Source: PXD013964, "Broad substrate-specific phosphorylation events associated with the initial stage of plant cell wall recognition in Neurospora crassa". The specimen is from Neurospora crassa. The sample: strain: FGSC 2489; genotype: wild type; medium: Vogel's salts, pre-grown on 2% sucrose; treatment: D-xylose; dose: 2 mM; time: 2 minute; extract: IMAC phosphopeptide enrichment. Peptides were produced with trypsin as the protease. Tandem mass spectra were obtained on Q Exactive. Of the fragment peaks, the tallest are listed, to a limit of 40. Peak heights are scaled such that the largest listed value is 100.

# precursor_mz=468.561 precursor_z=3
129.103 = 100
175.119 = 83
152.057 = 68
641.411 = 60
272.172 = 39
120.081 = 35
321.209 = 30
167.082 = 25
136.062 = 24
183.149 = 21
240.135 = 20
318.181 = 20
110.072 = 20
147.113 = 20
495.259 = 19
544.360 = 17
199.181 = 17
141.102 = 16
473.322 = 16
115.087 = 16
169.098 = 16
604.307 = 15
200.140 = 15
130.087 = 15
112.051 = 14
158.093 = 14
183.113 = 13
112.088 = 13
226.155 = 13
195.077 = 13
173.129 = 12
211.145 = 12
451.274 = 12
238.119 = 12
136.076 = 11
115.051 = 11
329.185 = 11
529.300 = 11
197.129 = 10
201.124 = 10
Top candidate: LIDPLGGGGGGGT[Phospho]PR 0.55; else KAKTEPDADGEDK 0.05; else other 0.40
The evidence is split between these peptides.
Annotated peaks under the best match: y1 at 175.119, y2 at 272.172, y1-NH3 at 158.093, a2 at 199.181, imm(R-NH3) at 112.088